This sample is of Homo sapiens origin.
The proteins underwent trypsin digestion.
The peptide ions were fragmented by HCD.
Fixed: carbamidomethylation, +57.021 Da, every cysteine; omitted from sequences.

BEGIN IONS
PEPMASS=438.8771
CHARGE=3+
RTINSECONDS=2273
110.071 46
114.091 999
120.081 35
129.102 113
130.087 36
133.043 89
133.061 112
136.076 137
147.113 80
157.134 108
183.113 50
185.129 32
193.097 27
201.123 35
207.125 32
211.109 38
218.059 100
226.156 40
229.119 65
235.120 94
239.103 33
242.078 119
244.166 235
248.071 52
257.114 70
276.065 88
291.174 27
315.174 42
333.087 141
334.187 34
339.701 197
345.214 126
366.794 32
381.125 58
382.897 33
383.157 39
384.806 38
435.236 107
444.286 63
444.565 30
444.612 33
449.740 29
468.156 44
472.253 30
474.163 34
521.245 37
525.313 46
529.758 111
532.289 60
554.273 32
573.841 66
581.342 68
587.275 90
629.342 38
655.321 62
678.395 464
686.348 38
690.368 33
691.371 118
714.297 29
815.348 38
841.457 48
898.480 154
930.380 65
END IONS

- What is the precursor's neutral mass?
  Taking the proton mass 1.00728 off the m/z and then multiplying by 3 gives 1313.609 Da.

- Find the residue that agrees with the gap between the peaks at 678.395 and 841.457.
  gap=163.062; residue=tyrosine (Y); residue mass=163.063

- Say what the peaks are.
  147.113 -> y1 +K, 244.166 -> y2 +P, 345.214 -> y3 +T, 444.286 -> y4 +V, 581.342 -> y5 +H, 291.174 -> y5²⁺, 678.395 -> y6 +P, 339.701 -> y6²⁺, 841.457 -> y7 +Y, 898.480 -> y8 +G, 449.740 -> y8²⁺, 529.758 -> y9²⁺ +C, 587.275 -> y10²⁺ +D, 257.114 -> b2 +[Acetyl]-VD, 474.163 -> b4 +CG, 129.102 -> y1-H2O, 130.087 -> y1-NH3, 226.156 -> y2-H2O, 521.245 -> y9-NH3²⁺, 239.103 -> b2-H2O, 114.091 -> a1, 229.119 -> a2, 183.113 -> internal VT-H2O, 201.123 -> internal VT, 207.125 -> internal PH-CO, 218.059 -> internal CG, 235.120 -> internal PH, 248.071 -> internal DC-CO, 276.065 -> internal DC, 333.087 -> internal DCG, 334.187 -> internal PHV, 381.125 -> internal CGY, 435.236 -> internal PHVT, 532.289 -> internal PHVTP, 110.071 -> Imm-H, 133.043 -> Imm-C(cam), 136.076 -> Imm-Y

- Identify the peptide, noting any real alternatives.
  [Acetyl]-VDCGYPHVTPK, high, 99%

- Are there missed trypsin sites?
  No site was missed.